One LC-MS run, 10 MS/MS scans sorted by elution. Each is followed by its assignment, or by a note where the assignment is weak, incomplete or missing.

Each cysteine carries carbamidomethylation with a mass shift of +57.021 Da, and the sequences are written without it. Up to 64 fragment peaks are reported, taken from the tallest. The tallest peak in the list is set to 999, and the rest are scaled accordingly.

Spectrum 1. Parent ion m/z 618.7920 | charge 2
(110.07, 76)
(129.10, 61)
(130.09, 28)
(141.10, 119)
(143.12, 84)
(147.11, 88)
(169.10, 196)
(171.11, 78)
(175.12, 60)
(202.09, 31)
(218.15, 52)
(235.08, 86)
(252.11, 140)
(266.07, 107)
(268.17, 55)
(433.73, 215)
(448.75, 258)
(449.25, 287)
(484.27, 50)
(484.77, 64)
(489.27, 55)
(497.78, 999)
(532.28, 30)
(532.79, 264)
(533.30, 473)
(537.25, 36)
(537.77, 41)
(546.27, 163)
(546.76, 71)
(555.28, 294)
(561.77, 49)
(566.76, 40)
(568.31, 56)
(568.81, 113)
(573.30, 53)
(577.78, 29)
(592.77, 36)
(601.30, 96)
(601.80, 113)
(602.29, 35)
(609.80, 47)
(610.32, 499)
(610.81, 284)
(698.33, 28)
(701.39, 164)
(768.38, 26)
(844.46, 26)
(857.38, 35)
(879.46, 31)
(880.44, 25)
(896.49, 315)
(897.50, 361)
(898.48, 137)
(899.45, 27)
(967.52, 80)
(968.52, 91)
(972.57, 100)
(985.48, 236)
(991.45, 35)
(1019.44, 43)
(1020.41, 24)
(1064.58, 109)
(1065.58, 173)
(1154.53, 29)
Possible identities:
1) NHSTVTVEEAK + a sodium ion in place of a proton (+21.982 Da) (site open) | 40%
Fragment annotation: 110.07 = Imm-H; 129.10 = y1-H2O; 130.09 = y1-NH3; 147.11 = y1; 218.15 = y2; 235.08 = b2-NH3; 252.11 = b2; 561.77 = y10^2; 698.33 = y6; 880.44 = y8-H2O; 985.48 = y9; 991.45 = a9; 1019.44 = b9

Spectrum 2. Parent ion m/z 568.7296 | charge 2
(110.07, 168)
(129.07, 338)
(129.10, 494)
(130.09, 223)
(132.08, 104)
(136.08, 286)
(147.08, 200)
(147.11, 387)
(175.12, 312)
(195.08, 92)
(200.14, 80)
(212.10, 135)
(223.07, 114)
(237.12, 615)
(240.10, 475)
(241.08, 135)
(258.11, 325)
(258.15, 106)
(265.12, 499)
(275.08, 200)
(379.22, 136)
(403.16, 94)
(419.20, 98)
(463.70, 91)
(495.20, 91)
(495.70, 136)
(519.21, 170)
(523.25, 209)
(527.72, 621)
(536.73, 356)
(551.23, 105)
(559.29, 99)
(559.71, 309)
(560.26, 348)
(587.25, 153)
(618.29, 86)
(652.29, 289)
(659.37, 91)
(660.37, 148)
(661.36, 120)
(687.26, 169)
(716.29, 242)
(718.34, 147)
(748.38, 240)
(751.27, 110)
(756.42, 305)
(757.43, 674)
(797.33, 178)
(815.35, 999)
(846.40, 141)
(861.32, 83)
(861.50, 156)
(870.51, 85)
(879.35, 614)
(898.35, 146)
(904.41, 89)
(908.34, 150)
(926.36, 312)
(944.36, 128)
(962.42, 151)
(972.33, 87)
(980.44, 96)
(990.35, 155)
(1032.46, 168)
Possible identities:
1) EQYEAM[+15.9949]AEK with a sodium ion in place of a proton (+21.982 Da); the site is not settled | 90%
Fragment annotation: 129.10 = y1-H2O; 130.09 = y1-NH3; 136.08 = Imm-Y; 147.11 = y1; 240.10 = b2-H2O; 241.08 = b2-NH3; 258.11 = b2; 403.16 = b3-H2O; 495.20 = y8-H2O^2; 495.70 = y8-NH3^2; 523.25 = y5-CH4SO; 536.73 = precursor-CH4SO^2; 559.71 = precursor-H2O^2; 587.25 = y5; 652.29 = y6-CH4SO; 716.29 = y6; 751.27 = b6-NH3; 815.35 = y7-CH4SO; 879.35 = y7; 972.33 = b8-H2O; 990.35 = b8

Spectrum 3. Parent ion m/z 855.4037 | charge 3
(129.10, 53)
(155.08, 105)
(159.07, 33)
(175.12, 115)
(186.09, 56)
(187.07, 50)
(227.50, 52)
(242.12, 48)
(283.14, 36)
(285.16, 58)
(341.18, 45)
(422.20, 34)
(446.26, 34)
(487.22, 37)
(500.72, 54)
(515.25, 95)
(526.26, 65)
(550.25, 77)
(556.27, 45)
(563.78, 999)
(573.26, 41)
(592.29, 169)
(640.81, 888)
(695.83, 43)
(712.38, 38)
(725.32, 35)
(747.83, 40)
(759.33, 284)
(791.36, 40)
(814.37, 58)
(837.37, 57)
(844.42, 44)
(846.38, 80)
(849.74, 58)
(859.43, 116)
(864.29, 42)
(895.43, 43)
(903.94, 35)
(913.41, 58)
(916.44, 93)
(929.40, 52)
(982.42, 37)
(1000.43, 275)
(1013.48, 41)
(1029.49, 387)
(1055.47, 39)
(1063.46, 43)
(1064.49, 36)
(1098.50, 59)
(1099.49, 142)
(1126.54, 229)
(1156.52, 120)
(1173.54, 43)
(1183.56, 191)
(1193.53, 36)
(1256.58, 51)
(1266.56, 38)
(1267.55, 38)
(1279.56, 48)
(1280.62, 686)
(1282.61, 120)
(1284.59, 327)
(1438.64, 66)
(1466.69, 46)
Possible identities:
1) GESGNKGEP[+15.9949]GAVGQPGPP[+15.9949]GPSGEEGKR | 70%
Fragment annotation: 155.08 = internal-PG; 159.07 = a2; 175.12 = y1; 186.09 = internal-GQ; 187.07 = b2; 283.14 = internal-GQP; 285.16 = internal-VGQ; 422.20 = internal-PGPP[+15.9949]G; 500.72 = b11^2; 515.25 = y10^2; 526.26 = internal-P[+15.9949]GAVGQ; 550.25 = b12^2; 563.78 = y11^2; 573.26 = b6; 592.29 = y12^2; 640.81 = y13^2; 695.83 = y14-H2O^2; 759.33 = b8; 849.74 = precursor-NH3^3; 859.43 = y8; 916.44 = y9; 929.40 = b10; 982.42 = b11-H2O; 1000.43 = b11; 1029.49 = y10; 1099.49 = b12; 1126.54 = y11; 1156.52 = b13; 1183.56 = y12; 1256.58 = a14; 1266.56 = b14-H2O; 1267.55 = b14-NH3; 1280.62 = y13; 1284.59 = b14; 1438.64 = b16

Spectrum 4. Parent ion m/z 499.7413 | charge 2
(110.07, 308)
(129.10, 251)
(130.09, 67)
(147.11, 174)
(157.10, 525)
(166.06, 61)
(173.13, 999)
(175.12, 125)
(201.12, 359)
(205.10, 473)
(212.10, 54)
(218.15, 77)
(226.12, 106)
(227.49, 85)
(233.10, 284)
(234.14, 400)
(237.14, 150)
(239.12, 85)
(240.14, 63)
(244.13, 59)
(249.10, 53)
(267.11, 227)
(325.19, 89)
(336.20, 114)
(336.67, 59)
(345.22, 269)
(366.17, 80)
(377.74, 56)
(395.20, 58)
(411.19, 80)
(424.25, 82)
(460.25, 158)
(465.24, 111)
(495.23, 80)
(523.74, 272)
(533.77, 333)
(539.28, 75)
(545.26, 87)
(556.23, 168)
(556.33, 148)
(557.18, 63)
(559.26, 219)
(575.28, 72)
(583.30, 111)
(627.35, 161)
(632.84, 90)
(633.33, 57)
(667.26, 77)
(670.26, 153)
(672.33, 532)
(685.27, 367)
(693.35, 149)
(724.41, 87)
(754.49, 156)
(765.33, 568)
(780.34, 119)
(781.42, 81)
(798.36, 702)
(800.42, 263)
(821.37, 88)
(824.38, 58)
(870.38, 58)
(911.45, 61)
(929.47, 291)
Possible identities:
1) SLLEGQDSK and a sodium ion in place of a proton (+21.982 Da), position not fixed by the fragments | 90%
Fragment annotation: 129.10 = y1-H2O; 130.09 = y1-NH3; 147.11 = y1; 173.13 = a2; 201.12 = b2; 234.14 = y2; 556.23 = y5; 667.26 = y6-H2O; 685.27 = y6; 765.33 = b7; 780.34 = y7-H2O; 798.36 = y7; 911.45 = y8

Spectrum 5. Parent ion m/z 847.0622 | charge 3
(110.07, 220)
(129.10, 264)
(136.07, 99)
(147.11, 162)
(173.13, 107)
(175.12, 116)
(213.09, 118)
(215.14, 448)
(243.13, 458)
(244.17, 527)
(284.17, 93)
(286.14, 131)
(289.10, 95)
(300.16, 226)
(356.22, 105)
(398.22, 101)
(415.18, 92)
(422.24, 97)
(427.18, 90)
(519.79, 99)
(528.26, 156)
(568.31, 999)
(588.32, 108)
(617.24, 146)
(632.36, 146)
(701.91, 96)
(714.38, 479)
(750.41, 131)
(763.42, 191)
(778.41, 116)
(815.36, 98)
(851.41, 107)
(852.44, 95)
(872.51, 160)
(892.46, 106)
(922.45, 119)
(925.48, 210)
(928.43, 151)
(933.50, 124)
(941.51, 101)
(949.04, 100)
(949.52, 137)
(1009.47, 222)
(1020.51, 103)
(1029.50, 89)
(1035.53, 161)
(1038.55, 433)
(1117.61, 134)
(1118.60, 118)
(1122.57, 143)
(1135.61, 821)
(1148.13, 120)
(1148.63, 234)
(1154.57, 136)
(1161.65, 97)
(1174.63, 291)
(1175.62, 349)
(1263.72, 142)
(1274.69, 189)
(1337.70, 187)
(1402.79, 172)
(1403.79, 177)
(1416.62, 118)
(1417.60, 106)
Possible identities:
1) SREEDPTLTEEEISAMYSSVHK isolated at M+1 | 90%
PTMs: none
Molecular formula: C106H168N28O42S
Monoisotopic mass: 2537.1592 Da
Fragment annotation: 110.07 = Imm-H; 129.10 = y1-H2O; 136.07 = Imm-Y; 147.11 = y1; 284.17 = y2; 617.24 = b5; 815.36 = b7; 851.41 = y7; 922.45 = y8; 928.43 = b8; 1009.47 = y9; 1029.50 = b9; 1122.57 = y10; 1416.62 = b12

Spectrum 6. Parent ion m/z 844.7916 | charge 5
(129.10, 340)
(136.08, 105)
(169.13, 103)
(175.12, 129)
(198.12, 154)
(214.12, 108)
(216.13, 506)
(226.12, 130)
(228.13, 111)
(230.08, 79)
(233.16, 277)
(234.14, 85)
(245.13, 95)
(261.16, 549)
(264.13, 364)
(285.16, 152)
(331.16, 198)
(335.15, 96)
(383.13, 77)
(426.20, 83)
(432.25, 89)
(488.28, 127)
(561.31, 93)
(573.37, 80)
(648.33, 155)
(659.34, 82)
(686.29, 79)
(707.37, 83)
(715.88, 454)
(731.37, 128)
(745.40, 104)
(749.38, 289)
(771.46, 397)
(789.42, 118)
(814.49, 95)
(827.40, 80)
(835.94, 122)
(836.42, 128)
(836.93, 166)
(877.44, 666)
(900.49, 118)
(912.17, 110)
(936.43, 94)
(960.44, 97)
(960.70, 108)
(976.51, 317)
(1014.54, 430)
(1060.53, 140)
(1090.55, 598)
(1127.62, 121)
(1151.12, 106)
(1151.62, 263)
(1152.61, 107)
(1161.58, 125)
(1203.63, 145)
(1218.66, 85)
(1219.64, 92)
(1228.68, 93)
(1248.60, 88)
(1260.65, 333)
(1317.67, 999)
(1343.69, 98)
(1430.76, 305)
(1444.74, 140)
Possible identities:
1) S[+79.9663]KSPPPPEEEVKDEEEDHTLVNLDTYTSDLHFQVSK | 30%
2) SKS[+79.9663]PPPPEEEVKDEEEDHTLVNLDTYTSDLHFQVSK | 20%
Fragment annotation under the best match: 129.10 = y1-H2O; 136.08 = Imm-Y; 198.12 = b2-H3PO4; 216.13 = y2-H2O; 234.14 = y2; 285.16 = b3-H3PO4; 383.13 = b3; 745.40 = y6; 827.40 = y14^2; 1060.53 = y9; 1161.58 = y10

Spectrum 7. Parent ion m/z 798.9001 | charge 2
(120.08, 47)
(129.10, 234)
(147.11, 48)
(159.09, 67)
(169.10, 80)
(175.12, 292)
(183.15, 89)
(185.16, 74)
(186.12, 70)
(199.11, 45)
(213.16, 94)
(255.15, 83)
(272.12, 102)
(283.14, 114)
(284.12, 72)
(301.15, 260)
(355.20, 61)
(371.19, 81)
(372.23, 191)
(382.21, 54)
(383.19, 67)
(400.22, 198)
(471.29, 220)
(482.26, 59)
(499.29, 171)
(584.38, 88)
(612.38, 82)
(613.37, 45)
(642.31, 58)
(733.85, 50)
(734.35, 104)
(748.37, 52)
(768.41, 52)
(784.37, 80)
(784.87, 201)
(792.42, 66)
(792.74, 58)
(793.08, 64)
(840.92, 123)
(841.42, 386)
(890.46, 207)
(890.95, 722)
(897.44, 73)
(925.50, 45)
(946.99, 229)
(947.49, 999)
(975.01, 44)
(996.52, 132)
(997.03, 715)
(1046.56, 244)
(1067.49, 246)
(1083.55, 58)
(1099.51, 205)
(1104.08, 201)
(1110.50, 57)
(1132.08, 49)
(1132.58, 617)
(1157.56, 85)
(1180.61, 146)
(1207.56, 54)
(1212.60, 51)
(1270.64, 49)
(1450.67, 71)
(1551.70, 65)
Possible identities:
1) TPQISMSDIDLNLK and a sodium ion in place of a proton (+21.982 Da), position not fixed by the fragments | 40%
Fragment annotation: 129.10 = y1-H2O; 147.11 = y1; 199.11 = b2; 748.37 = y13^2; 1157.56 = y10; 1270.64 = y11; 1450.67 = b13

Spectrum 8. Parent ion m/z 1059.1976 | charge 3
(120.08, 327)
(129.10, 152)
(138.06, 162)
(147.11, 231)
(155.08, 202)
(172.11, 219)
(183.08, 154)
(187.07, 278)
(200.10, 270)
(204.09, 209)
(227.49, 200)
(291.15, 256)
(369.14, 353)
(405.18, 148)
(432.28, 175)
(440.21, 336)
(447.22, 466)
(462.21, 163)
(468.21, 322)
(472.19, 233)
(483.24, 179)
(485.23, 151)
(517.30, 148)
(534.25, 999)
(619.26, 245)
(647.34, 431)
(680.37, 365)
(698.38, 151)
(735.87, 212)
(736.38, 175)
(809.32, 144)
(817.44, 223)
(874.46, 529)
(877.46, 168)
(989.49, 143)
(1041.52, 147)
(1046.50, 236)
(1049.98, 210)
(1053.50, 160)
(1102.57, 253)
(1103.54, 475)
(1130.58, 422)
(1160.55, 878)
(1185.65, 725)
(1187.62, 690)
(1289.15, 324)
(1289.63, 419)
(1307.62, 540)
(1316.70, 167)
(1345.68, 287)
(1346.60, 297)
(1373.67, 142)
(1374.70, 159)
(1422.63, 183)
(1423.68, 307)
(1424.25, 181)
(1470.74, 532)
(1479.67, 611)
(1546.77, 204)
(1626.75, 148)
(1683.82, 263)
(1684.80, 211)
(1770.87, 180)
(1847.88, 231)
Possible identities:
1) QAEGVLSSQEYVLSHTEMPGTLQAADATIK isolated at M+1 | 90%
PTMs: none
Molecular formula: C136H220N36O49S
Monoisotopic mass: 3173.5551 Da
Fragment annotation: 129.10 = y1-H2O; 147.11 = y1; 172.11 = a2; 183.08 = b2-NH3; 200.10 = b2; 369.14 = b4-NH3; 432.28 = y4; 468.21 = b5-NH3; 485.23 = b5; 817.44 = y8; 1185.65 = y12; 1316.70 = y13; 1345.68 = y25^2; 1546.77 = y15; 1683.82 = y16; 1770.87 = y17

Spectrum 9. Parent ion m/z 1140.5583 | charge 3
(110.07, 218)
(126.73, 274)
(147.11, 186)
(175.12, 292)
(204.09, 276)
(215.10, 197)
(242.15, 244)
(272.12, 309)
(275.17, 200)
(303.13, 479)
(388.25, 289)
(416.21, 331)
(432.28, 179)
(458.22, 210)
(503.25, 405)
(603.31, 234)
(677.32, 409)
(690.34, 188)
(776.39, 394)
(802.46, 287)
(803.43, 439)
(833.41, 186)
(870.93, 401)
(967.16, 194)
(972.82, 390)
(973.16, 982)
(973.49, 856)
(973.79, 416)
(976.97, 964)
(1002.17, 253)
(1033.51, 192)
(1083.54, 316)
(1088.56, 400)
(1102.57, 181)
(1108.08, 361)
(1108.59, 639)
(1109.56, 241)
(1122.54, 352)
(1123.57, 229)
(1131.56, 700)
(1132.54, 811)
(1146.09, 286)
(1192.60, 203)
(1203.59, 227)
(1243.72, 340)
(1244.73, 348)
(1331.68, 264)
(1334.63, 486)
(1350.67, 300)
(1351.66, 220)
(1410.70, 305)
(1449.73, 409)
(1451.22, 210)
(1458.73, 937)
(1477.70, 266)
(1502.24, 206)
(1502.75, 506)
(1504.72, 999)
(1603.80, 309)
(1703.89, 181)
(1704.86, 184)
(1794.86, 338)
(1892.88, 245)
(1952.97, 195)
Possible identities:
1) SSQLSPGTNEQSSATAGDSEQ[+0.9840]IAELKQELATLK | 65%
Fragment annotation: 147.11 = y1; 303.13 = b3; 416.21 = b4; 432.28 = y4; 503.25 = b5; 802.46 = y7; 1102.57 = y21^2; 1146.09 = y22^2; 1243.72 = y11; 1244.73 = y11 13C; 1331.68 = y25^2; 1410.70 = y27^2; 1502.75 = y29^2

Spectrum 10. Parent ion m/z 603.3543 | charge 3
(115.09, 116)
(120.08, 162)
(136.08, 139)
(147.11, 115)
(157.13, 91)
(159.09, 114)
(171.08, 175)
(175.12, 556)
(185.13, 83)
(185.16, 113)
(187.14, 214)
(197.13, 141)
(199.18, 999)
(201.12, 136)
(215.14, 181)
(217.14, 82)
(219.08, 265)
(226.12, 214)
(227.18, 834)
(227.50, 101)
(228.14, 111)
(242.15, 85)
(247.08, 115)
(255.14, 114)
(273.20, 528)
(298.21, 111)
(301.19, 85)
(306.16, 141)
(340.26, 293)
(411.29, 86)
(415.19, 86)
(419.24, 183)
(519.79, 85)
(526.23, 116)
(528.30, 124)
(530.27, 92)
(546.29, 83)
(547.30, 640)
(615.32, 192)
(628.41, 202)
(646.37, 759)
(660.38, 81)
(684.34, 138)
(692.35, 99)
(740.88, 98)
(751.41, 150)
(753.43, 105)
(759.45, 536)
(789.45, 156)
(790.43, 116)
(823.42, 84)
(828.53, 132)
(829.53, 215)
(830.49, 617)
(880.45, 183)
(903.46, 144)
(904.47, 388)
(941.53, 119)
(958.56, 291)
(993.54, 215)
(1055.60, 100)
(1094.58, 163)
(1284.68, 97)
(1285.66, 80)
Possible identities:
1) LIILAN[+0.9840]GGPQALVQIMR | 95%
PTMs: deamidation on N6
Molecular formula: C81H142N22O22S
Monoisotopic mass: 1807.0390 Da
Precursor mass error: +1.2 ppm
Fragment annotation: 157.13 = internal-LA-CO; 175.12 = y1; 185.13 = internal-LA; 199.18 = a2; 226.12 = internal-PQ; 227.18 = b2; 228.14 = internal-VQ; 242.15 = internal-QI; 298.21 = internal-ILA; 306.16 = y2; 340.26 = b3; 411.29 = internal-IILA; 419.24 = y3; 519.79 = y9-NH3^2; 528.30 = y9^2; 530.27 = y4-NH3; 547.30 = y4; 646.37 = y5; 759.45 = y6; 830.49 = y7; 941.53 = y8-NH3; 958.56 = y8; 1055.60 = y9; 1284.68 = y12

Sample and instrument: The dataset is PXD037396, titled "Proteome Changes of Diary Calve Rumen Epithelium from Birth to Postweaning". Organism of origin: Bos taurus. Conditions of this sample: strain: Holstein; material: rumen epithelium. The protease used was trypsin. Instrument: Q Exactive HF, HCD.